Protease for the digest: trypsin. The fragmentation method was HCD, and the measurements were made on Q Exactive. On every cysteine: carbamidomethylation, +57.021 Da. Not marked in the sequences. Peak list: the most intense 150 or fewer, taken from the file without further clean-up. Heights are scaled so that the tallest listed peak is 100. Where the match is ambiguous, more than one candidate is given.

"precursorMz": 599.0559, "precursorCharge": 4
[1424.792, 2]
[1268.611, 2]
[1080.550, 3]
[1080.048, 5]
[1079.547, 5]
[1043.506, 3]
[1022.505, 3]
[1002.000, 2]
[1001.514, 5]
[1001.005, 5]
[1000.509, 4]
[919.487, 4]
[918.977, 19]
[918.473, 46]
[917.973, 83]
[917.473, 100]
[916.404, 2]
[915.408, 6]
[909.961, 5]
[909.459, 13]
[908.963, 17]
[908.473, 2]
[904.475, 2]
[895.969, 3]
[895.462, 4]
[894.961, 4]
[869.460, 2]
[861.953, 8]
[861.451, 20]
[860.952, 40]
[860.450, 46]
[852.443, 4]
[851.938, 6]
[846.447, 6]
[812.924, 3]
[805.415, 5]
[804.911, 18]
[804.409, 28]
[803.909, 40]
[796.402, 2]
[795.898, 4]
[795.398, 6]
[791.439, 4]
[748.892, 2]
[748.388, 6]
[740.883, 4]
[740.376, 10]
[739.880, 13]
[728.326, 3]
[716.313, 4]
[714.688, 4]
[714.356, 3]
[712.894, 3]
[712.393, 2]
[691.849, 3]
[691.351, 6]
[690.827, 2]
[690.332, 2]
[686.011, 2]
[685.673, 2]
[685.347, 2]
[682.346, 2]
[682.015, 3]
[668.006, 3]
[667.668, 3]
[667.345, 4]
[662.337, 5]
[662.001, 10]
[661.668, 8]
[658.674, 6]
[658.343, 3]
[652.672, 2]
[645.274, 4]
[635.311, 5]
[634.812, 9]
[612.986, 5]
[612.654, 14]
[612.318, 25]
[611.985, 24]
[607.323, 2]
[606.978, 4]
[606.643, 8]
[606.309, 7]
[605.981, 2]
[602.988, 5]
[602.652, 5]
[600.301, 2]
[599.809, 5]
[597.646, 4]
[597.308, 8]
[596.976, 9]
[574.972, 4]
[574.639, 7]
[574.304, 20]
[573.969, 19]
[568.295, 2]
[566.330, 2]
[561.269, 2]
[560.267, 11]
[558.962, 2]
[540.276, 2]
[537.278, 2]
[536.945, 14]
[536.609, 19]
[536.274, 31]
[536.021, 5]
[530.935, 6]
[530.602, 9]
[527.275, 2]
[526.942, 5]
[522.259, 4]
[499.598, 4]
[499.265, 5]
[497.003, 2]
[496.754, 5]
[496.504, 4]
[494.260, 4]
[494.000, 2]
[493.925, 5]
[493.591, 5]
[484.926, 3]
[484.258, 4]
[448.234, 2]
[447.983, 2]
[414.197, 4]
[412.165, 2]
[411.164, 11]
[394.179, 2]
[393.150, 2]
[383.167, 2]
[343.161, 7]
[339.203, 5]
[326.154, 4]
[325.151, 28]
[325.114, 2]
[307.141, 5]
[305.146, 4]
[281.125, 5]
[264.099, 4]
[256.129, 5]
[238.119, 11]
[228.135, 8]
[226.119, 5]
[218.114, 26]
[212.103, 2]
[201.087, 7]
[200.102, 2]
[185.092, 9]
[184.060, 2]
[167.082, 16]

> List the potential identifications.
GSEHPHAAQKPQPLQLNPSASAQ (confidence 99%)

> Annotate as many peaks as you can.
| m/z | ion |
|---|---|
| 917.473 | b17++ |
| 917.973 | b17++ 13C |
| 860.450 | b16++ |
| 918.473 | b17++ 13C2 |
| 803.909 | b15++ |
| 860.952 | b16++ 13C |
| 536.274 | b15+++ |
| 804.409 | b15++ 13C |
| 218.114 | y2 |
| 612.318 | b17+++ 13C |
| 611.985 | b17+++ |
| 574.304 | b16+++ 13C |
| 861.451 | b16++ 13C2 |
| 918.977 | b17++ 13C3 |
| 536.609 | b15+++ 13C |
| 573.969 | b16+++ |
| 804.911 | b15++ 13C2 |
| 908.963 | b17-NH3++ |
| 167.082 | internal-PS-H2O |
| 612.654 | b17+++ 13C2 |
| 536.945 | b15+++ 13C2 |
| 739.880 | b14++ |
| 909.459 | b17-NH3++ 13C |
| 560.267 | y6 |
| 238.119 | internal-PSA-H2O |
| 411.164 | b4 |
| 740.376 | b14++ 13C |
| 185.092 | internal-PS |
| 634.812 | b12++ |
| 861.953 | b16++ 13C3 |
| 228.135 | internal-LN |
| 201.087 | y2-NH3 |
| 574.639 | b16+++ 13C2 |
| 343.161 | internal-PSAS |
| 915.408 | b9 |
| 795.398 | b15-NH3++ |
| 851.938 | b16-NH3++ |
| 493.591 | b14+++ |
| 1001.514 | b19-H2O++ 13C2 |
| 1001.005 | b19-H2O++ 13C |
| 909.961 | b17-NH3++ 13C2 |
| 1079.547 | b21-H2O++ |
| 339.203 | internal-QPL |
| 635.311 | b12++ 13C |
| 226.119 | internal-PQ |
| 1080.048 | b21-H2O++ 13C |
| 256.129 | internal-PSA |
| 493.925 | b14+++ 13C |
| 805.415 | b15++ 13C3 |
| 612.986 | b17+++ 13C3 |
| 645.274 | b6 |
| 305.146 | y3 |
| 494.260 | b14+++ 13C2 |
| 1000.509 | b19-H2O++ |
| 716.313 | b7 |
| 795.898 | b15-NH3++ 13C |
| 852.443 | b16-NH3++ 13C |
| 574.972 | b16+++ 13C3 |
| 740.883 | b14++ 13C2 |
| 522.259 | b10++ |
| 414.197 | internal-PSASA |
| 1043.506 | b10 |
| 1080.550 | b21-H2O++ 13C2 |
| 537.278 | b15+++ 13C3 |
| 383.167 | a4 |
| 561.269 | y6 13C |
| 566.330 | internal-PLQLN |
| 393.150 | b4-H2O |
| 200.102 | y2-H2O |
| 212.103 | internal-NP |
| 796.402 | b15-NH3++ 13C2 |
| 394.179 | b8++ |
| 1268.611 | b12 |
| 916.404 | b9 13C |
| 412.165 | b4 13C |
| 908.473 | b17-H2O++ |

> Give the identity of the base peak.
m/z 917.473 represents b17++, namely the first 17 residues (GSEHPHAAQKPQPLQLN), charge 2+.